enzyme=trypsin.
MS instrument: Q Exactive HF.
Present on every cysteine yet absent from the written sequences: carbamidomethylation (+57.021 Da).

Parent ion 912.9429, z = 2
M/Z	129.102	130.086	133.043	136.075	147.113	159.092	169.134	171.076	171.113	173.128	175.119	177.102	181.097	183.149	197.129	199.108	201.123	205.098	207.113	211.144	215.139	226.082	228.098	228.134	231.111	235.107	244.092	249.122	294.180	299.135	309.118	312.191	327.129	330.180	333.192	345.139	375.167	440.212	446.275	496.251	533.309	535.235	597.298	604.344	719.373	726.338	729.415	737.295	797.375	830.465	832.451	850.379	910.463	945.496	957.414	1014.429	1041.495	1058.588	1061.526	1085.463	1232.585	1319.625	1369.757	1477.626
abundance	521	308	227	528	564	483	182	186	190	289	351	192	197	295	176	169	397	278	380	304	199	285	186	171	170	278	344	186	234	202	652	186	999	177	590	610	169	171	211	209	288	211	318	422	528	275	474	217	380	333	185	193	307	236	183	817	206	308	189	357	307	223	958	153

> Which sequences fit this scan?
LSFGTSGNDNIDASLWK
Probability correct: 99%

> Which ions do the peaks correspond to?
147.11 is y1, 333.19 is y2, 446.28 is y3, 533.31 is y4, 604.34 is y5, 719.37 is y6, 832.45 is y7, 1061.53 is y9, 1232.59 is y11, 1319.63 is y12, 201.12 is b2, 129.10 is y1-H2O, 130.09 is y1-NH3, 330.18 is b3-H2O, 173.13 is a2, 159.09 is Imm-W
Probably co-isolated: GSQFNQPLLEFSGSCAGCAETSYAR, charge 3, m/z 913.07; its peaks: 175.12 is y1, 496.25 is y4, 597.30 is y5, 726.34 is y6, 797.38 is y7, 957.41 is y8, 1014.43 is y9, 1085.46 is y10